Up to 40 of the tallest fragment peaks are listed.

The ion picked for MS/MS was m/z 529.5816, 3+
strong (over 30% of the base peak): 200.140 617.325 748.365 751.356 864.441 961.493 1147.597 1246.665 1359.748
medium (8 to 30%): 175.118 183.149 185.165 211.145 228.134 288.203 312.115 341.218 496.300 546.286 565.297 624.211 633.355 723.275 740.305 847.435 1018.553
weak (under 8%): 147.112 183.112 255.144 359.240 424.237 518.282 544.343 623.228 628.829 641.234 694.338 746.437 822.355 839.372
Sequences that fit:
#1 QEMHDVVMAEELR: very strong
Modifications: none; Calculated monoisotopic mass: 1585.7229 Da; Mass error: +0.1 ppm; Explained intensity: 23%; Cleavages seen: 7 of 12; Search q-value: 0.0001; Observed mass: 1585.723 Da; Stretches of unproven order: Q1-D5
Peaks accounted for: 175.118 (y1), 288.203 (y2), 312.115 (b5-H2O(2+)), 546.286 (y4), 617.325 (y5), 623.228 (b5-H2O), 624.211 (b5-NH3), 641.234 (b5), 723.275 (b6-NH3), 740.305 (b6), 748.365 (y6), 839.372 (b7), 847.435 (y7)

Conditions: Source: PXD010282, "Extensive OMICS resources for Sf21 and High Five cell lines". Species in the dataset: Spodoptera frugiperda and Trichoplusia ni. Recorded for this sample: strain: High Five; material: cells; extract: tryptic peptides, high pH reversed-phase prefractionated; method: MaxQuant Andromeda peak list, HCD FTMS. The protease here was trypsin. The peak lists were processed by MaxQuant, which moves fragments of known charge to their 1+ m/z.